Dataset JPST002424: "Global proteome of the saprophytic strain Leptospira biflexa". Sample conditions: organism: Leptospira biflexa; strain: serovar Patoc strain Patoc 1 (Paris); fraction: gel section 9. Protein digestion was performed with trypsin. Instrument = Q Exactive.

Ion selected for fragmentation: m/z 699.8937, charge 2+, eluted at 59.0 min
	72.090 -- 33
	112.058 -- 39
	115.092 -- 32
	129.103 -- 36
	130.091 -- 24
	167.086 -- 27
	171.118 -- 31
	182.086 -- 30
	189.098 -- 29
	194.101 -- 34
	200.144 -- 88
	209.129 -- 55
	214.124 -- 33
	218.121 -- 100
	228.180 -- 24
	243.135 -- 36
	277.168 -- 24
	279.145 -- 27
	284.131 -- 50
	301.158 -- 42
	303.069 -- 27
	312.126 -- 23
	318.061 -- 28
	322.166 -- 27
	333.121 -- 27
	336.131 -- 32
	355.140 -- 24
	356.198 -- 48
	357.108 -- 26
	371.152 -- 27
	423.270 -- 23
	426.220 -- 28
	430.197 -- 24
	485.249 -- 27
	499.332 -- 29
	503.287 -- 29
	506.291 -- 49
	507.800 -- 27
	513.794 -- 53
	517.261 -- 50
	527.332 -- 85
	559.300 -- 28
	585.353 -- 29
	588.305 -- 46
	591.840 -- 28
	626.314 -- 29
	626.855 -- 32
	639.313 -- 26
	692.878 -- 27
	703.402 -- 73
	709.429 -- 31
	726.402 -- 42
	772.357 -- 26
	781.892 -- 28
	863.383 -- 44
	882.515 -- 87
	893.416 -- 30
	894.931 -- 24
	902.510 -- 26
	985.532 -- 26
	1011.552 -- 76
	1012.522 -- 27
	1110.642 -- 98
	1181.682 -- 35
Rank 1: KLEGVGAQVEVAAAG (prob. 90%)
Mods: none; Elemental formula: C60H103N17O21; Precursor error: +15.3 ppm; Explained intensity: 32%; Bond coverage: 6 of 14
Matched peaks: 214.124 (internal GVG) | 218.121 (y3) | 356.198 (internal VGAQ) | 499.332 (a5) | 506.291 (b10++) | 517.261 (y6) | 527.332 (b5) | 626.855 (b13++) | 726.402 (y8-H2O) | 882.515 (b9) | 1011.552 (b10) | 1110.642 (b11) | 1181.682 (b12)